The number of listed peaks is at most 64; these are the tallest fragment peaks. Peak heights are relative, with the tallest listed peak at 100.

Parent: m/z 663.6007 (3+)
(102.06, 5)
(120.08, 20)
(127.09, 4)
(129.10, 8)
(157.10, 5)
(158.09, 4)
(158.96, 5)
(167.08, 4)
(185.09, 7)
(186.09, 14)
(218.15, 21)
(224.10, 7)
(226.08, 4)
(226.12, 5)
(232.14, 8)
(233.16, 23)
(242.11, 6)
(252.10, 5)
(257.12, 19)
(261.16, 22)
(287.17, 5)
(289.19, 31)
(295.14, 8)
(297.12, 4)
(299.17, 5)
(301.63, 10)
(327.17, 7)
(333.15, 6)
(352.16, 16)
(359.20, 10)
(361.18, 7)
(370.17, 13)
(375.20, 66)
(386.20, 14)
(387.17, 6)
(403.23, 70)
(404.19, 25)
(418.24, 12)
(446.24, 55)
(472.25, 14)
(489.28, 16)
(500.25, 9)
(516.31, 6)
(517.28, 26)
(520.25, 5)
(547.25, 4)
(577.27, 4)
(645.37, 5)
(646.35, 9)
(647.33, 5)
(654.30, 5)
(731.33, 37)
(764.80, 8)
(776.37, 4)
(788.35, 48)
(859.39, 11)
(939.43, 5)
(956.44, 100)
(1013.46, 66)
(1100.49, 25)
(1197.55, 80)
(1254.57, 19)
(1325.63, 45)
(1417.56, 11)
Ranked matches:
- ENAEQGC(cam)C(cam)TYEC(cam)KPSR, 0.90
Modifications: carbamidomethylation on C7, carbamidomethylation on C8 and carbamidomethylation on C12 | Molecular formula: C77H121N25O31S3 | Calculated mass: 1987.7822 Da | Bond coverage: 5 of 15 | Measured neutral mass: 1987.780 Da
Interpreted peaks:
(102.06, 5) [a(1)]
(120.08, 20) [?]
(127.09, 4) [?]
(129.10, 8) [?]
(157.10, 5) [?]
(158.09, 4) [y(1)-NH3]
(158.96, 5) [?]
(167.08, 4) [?]
(185.09, 7) [?]
(186.09, 14) [?]
(218.15, 21) [?]
(224.10, 7) [?]
(226.08, 4) [b(2)-H2O]
(226.12, 5) [?]
(232.14, 8) [?]
(233.16, 23) [?]
(242.11, 6) [?]
(252.10, 5) [?]
(257.12, 19) [?]
(261.16, 22) [?]
(287.17, 5) [?]
(289.19, 31) [?]
(295.14, 8) [?]
(297.12, 4) [b(3)-H2O]
(299.17, 5) [?]
(301.63, 10) [?]
(327.17, 7) [?]
(333.15, 6) [?]
(352.16, 16) [?]
(359.20, 10) [y(3)]
(361.18, 7) [?]
(370.17, 13) [?]
(375.20, 66) [?]
(386.20, 14) [?]
(387.17, 6) [?]
(403.23, 70) [?]
(404.19, 25) [?]
(418.24, 12) [?]
(446.24, 55) [?]
(472.25, 14) [?]
(489.28, 16) [?]
(500.25, 9) [?]
(516.31, 6) [?]
(517.28, 26) [?]
(520.25, 5) [?]
(547.25, 4) [?]
(577.27, 4) [?]
(645.37, 5) [?]
(646.35, 9) [?]
(647.33, 5) [y(5)]
(654.30, 5) [?]
(731.33, 37) [?]
(764.80, 8) [y(12)-NH3^2+]
(776.37, 4) [y(6)]
(788.35, 48) [?]
(859.39, 11) [?]
(939.43, 5) [y(7)]
(956.44, 100) [?]
(1013.46, 66) [?]
(1100.49, 25) [?]
(1197.55, 80) [?]
(1254.57, 19) [?]
(1325.63, 45) [?]
(1417.56, 11) [y(11)]

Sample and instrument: Derived from Xenopus laevis. Stage NF60 calvaria cleaned with collagenase/trypsin and dried, chondroitinase-treated, then extracted sequentially with 4 M guanidine (E1) and 0.5 M EDTA (E2). SP3 cleanup and trypsin digestion, reversed-phase nanoLC on UltiMate 3000 with Q Exactive HF-X, HCD. The sample: material: calvaria bone (frontoparietal); time: stage NF60 (metamorphic tadpole). The proteins underwent trypsin digestion. Instrument | Q Exactive HF-X. The peak lists were processed by MaxQuant, which moves fragments of known charge to their 1+ m/z.